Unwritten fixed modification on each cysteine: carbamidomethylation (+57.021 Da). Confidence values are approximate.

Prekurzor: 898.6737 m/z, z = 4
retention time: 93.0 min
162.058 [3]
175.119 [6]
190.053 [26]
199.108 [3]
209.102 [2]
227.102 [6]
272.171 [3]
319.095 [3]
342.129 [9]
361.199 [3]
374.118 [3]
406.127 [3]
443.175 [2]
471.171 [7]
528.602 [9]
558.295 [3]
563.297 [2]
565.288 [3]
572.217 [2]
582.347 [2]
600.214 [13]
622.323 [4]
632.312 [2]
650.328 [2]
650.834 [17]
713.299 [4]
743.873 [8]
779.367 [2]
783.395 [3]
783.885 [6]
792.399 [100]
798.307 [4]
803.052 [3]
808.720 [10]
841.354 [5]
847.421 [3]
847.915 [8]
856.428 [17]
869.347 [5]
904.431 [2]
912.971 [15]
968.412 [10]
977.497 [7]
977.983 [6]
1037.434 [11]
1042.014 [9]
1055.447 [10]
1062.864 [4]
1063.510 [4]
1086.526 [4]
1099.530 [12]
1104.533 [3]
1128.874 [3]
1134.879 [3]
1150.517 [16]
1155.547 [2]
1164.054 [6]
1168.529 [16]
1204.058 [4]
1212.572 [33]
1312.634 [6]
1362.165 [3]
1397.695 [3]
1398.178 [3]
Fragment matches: [(175.119, "y1"), (272.171, "y2"), (582.347, "y5"), (558.295, "y11^2+"), (622.323, "y13^2+"), (650.834, "y14^2+"), (743.873, "y15^2+"), (792.399, "y16^2+"), (528.602, "y16^3+"), (856.428, "y17^2+"), (912.971, "y18^2+"), (977.497, "y19^2+"), (1042.014, "y20^2+"), (1099.530, "y21^2+"), (1164.054, "y22^2+"), (1212.572, "y23^2+"), (808.720, "y23^3+"), (1312.634, "y25^2+"), (1362.165, "y26^2+"), (1397.695, "y27^2+"), (1134.879, "y33^3+"), (190.053, "b1"), (319.095, "b2"), (406.127, "b3"), (798.307, "b7"), (869.347, "b8"), (968.412, "b9"), (1055.447, "b10"), (1168.529, "b11"), (783.885, "y16-NH3^2+"), (847.915, "y17-NH3^2+"), (1204.058, "y23-NH3^2+"), (342.129, "b3-CH4SO"), (1037.434, "b10-H2O"), (1104.533, "b11-CH4SO"), (1150.517, "b11-H2O"), (162.058, "a1"), (841.354, "a8"), (199.108, "int PE-CO"), (209.102, "int AH"), (227.102, "int PE"), (374.118, "int EDE"), (471.171, "int PEDE"), (563.297, "int PSAHAV"), (600.214, "int PEDEE"), (713.299, "int PEDEEL")]
Likeliest peptide: [Acetyl]-M[Oxidation]ESPSAHAVSLPEDEELQPWGGAGGPGQHPGRPR
Match confidence: near certain
Next best: none
Modifications: acetylation on the N-terminus and oxidation on M1 | Formula: C153H231N47O52S | Calculated monoisotopic mass: 3590.6597 Da | Precursor mass error: +1.7 ppm | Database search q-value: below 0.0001 | Organism: Mus musculus | Order not fixed by the main ion series: P4-H7, G22-A23, G24-H29, P30-R32

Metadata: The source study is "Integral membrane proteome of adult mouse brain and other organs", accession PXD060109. organism=Mus musculus. Enzyme used for proteolysis: trypsin.